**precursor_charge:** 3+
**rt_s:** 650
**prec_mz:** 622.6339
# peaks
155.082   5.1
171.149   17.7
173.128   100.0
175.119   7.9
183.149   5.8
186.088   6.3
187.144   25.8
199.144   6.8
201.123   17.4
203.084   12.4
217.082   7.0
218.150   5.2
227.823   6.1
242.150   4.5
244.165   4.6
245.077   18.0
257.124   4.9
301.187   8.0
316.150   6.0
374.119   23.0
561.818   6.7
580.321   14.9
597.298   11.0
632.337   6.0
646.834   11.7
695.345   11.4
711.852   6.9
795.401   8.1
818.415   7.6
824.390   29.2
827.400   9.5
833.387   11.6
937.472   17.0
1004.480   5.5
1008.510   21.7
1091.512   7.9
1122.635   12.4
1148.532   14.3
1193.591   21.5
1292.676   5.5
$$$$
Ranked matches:
1. SIDEEVGQAIEDGYRKG: near certain, 99%
Molecular formula: C78H124N22O31; Theoretical neutral mass: 1864.8803 Da; Precursor mass error: -0.2 ppm; Intensity explained: 62%; Bonds covered: 9 of 16; Precursor neutral mass: 1864.880 Da
Assigned peaks: 580.321 y5, 695.345 y6, 824.390 y7, 937.472 y8, 1008.510 y9, 1193.591 y11, 597.298 y11(2+), 646.834 y12(2+), 833.387 y15(2+), 201.123 b2, 316.150 b3, 173.128 a2, 186.088 int. GQ, 217.082 int. DE-CO, 245.077 int. DE, 257.124 int. GQA, 374.119 int. DEE

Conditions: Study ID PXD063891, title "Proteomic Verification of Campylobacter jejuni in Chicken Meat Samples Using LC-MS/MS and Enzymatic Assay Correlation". Bacterial colonies isolated from retail chicken meat, screened with a chromogenic hippuricase assay for Campylobacter jejuni, were analysed by shotgun proteomics to verify species identity. Isolates with both positive and negative enzymatic results were included. Sample conditions: material: bacterial colonies isolated from retail chicken meat; medium: selective agar, microaerobic, 37 °C; extract: whole-cell lysate, in-gel trypsin digest. Protein cleavage by trypsin. The measurements were made on Orbitrap Exploris 240.